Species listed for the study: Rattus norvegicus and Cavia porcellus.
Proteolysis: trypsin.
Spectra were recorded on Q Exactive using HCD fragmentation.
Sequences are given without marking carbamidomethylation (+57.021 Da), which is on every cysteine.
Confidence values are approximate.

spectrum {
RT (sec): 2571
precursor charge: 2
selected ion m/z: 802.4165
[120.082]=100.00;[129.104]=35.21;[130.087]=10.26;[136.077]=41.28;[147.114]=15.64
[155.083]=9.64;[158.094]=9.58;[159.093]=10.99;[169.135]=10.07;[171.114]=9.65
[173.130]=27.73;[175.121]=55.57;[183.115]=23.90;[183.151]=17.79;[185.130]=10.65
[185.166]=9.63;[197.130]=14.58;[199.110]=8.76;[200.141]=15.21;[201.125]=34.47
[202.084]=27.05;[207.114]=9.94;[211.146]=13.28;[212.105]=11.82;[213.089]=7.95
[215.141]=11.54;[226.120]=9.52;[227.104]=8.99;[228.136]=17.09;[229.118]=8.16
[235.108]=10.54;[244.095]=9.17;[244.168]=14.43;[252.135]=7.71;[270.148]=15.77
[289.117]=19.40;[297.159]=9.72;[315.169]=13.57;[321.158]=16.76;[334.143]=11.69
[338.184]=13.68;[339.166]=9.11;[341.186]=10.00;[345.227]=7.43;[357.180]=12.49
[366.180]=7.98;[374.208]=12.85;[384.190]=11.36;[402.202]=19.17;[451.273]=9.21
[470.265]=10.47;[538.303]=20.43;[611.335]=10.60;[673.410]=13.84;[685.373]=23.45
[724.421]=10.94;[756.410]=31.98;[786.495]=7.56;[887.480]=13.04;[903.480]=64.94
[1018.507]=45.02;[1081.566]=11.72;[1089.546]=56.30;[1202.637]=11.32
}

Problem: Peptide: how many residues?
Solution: Its length is 14 residues.

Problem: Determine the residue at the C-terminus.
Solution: Arginine, symbol R.

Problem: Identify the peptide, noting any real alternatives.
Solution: ISSNLADFAFSLYR, very strong

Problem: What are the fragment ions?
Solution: imm F (120.08) | imm Y (136.08) | y1-NH3 (158.09) | a2 (173.13) | y1 (175.12) | b2-H2O (183.12) | int LA (185.13) | int NL-CO (200.14) | b2 (201.13) | int SN (202.08) | int FS-CO (207.11) | int NL (228.14) | int FS (235.11) | b3-H2O (270.15) | int SSN (289.12) | int SNL-H2O (297.16) | int SNL (315.17) | y2-NH3 (321.16) | int ADF (334.14) | y2 (338.18) | a4 (374.21) | b4-H2O (384.19) | b4 (402.20) | y3 (451.27) | y4 (538.30) | y5 (685.37) | y6 (756.41) | y7 (903.48) | y8 (1018.51) | y9 (1089.55) | y10 (1202.64)

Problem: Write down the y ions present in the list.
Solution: y1, y2, y3, y4, y5, y6, y7, y8, y9 and y10.

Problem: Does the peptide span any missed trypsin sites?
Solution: None.